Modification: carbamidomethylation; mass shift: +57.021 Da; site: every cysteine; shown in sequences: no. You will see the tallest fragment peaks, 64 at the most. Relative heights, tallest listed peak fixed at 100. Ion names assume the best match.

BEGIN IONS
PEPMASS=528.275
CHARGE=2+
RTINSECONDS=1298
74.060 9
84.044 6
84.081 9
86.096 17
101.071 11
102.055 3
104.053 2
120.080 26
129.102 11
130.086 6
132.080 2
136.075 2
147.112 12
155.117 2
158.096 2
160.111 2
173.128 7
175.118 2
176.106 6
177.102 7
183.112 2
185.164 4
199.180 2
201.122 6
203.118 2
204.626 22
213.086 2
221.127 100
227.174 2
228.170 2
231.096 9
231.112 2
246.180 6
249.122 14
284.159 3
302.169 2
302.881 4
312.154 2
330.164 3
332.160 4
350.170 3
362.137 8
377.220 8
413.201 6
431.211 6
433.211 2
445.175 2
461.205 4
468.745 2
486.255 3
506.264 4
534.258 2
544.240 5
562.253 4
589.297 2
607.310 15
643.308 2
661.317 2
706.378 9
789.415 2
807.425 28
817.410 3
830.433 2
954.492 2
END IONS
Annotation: y1 +K at 147.11 | y5 at 706.38 | y6 +T at 807.43 | y7 +F at 954.49 | b2 +TF at 249.12 | b3 +T at 350.17 | y1-H2O at 129.10 | y1-NH3 at 130.09 | y6-H2O at 789.42 | y7-H2O 2+ at 468.75 | b2-H2O at 231.11 | b3-H2O at 332.16 | a1 at 74.06 | a2 at 221.13 | K-NH3 immonium at 84.08 | F immonium at 120.08
Sequences that fit:
- TFTKW[+31.9898]VNK	fair, 70%

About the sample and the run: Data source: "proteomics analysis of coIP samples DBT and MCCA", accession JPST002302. organism=Mus musculus. Sample conditions: genotype: wild type; treatment: anti-DBT antibody pull-down. The digest was prepared with trypsin. Acquired on Q Exactive with HCD.